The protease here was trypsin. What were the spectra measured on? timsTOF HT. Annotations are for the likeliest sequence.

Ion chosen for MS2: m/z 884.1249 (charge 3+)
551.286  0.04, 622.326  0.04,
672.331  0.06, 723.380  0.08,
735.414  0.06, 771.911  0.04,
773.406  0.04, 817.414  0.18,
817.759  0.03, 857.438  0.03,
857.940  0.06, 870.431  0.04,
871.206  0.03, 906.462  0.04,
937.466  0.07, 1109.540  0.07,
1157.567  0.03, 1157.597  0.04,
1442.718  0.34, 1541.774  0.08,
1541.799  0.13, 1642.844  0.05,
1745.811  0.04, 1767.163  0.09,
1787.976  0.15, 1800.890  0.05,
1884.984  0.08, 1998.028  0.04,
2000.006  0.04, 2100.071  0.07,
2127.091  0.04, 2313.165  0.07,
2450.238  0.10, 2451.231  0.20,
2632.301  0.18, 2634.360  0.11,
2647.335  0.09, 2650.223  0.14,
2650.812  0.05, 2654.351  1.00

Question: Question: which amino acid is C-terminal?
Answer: Arginine, i.e. R.

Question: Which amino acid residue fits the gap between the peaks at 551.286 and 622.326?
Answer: With a residue mass of 71.037, alanine (A) matches the gap of 71.040.

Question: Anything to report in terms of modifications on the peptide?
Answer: No, nothing to report.

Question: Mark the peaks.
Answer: b12 (1442.72), y21 M+1 (2451.23), y21+++ (817.41), y21 (2450.24), y17 (1884.98), b13 (1541.77), y20 (2313.17), y8 (937.47), b19 (2100.07), y10 (1109.54), b15++ M+1 (857.94), b11++ (672.33), y6 (735.41), b14 (1642.84), b16 (1800.89), y14++ (773.41), y19 (2127.09), y5 (622.33), y4 (551.29), b15++ (857.44)

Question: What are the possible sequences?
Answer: {"SLHWQNPEITHVVTASDIANYVR": "secure, 99%"}